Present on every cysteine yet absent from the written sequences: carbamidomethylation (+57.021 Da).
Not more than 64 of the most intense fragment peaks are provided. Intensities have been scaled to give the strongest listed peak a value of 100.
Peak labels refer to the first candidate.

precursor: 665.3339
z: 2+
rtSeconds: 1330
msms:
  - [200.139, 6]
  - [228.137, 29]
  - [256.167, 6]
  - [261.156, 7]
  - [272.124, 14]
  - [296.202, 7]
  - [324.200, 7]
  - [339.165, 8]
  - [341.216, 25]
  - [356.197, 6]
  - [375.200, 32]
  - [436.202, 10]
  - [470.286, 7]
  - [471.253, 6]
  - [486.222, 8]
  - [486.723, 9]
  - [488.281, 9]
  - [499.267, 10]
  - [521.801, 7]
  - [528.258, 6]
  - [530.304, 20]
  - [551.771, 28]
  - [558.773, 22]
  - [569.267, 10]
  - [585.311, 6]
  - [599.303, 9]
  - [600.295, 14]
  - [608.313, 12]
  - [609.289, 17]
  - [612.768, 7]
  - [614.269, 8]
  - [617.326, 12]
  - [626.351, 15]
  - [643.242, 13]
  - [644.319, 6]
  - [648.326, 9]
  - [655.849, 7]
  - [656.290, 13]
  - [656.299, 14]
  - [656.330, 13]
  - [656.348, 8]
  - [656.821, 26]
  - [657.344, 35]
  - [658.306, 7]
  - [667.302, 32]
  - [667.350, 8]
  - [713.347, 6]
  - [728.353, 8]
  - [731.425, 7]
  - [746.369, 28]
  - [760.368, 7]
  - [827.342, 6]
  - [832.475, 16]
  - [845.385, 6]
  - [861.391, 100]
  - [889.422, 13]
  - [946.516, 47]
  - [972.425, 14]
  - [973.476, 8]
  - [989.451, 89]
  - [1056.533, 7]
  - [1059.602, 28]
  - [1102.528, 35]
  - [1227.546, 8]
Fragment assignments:
mz,ion
200.139,a(2)
228.137,b(2)
261.156,y(2)
341.216,b(3)
375.200,y(3)
471.253,y(4)-NH3
486.222,y(8)-H2O++
486.723,y(8)-NH3++
488.281,y(4)
551.771,y(9)++
599.303,y(5)-H2O
600.295,y(5)-NH3
617.326,y(5)
656.330,prec-H2O++
656.821,prec-NH3++
713.347,b(6)
728.353,y(6)-H2O
746.369,y(6)
861.391,y(7)
972.425,y(8)-NH3
989.451,y(8)
1102.528,y(9)
Call: LNIQDEELNNK
Posterior probability: 0.99
Chemical formula: C55H92N16O22 | Calculated monoisotopic mass: 1328.6572 Da | Cleavages seen: 8 of 10 | Order not fixed by the main ion series: L1-N2, N10-K11

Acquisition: The origin of the sample is Flavobacterium sp. F52. Recorded for this sample: material: whole cells; medium: minimal A medium with glucose. The proteins were cleaved with trypsin. Spectra from Orbitrap Fusion.